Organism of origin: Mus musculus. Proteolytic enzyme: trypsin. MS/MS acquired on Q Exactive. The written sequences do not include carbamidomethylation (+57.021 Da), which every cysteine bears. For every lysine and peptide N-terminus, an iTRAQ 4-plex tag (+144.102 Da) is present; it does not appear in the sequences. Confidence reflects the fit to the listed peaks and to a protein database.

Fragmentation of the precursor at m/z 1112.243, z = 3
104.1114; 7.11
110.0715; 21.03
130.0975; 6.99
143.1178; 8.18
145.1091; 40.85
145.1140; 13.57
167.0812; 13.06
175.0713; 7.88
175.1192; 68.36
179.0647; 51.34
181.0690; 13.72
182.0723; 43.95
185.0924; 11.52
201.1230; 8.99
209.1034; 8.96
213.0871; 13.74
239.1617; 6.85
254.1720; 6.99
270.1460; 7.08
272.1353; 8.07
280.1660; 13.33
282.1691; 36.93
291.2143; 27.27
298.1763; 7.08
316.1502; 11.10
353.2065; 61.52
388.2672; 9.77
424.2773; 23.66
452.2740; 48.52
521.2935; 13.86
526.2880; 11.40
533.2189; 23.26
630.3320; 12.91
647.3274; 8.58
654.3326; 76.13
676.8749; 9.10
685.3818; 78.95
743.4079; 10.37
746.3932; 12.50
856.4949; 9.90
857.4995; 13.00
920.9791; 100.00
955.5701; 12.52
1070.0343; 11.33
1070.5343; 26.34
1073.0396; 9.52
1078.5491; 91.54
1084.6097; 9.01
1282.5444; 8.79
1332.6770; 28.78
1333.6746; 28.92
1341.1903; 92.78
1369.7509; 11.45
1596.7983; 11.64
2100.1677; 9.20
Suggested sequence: HAVSDPSILDSLDLNEDEREVLINNINR, 0.90
Elemental formula: C138[13C]3H232N41[15N]O51 | Organism: Mus musculus | Observed mass: 3333.707 Da
Explained peaks:
110.0715 imm H
145.1091 cleaved tag
167.0812 internal-PS-H2O
175.1192 y1
185.0924 internal-PS
201.1230 internal-SI
213.0871 internal-DP
254.1720 a1
272.1353 y2-NH3
280.1660 internal-PSI-H2O
282.1691 b1
298.1763 internal-PSI
316.1502 internal-LDS
353.2065 b2
424.2773 a3
452.2740 b3
521.2935 b4-H2O
526.2880 internal-PSILD
630.3320 y5
654.3326 b5
676.8749 y11-NH3 2+
685.3818 y11 2+
743.4079 y6
856.4949 y7
920.9791 y15 2+
955.5701 y8
1070.0343 y18-NH3 2+
1070.5343 y18-NH3 2+ 13C
1078.5491 y18 2+
1084.6097 y9
1332.6770 y23-NH3 2+
1341.1903 y23 2+
1369.7509 y11
1596.7983 y13-NH3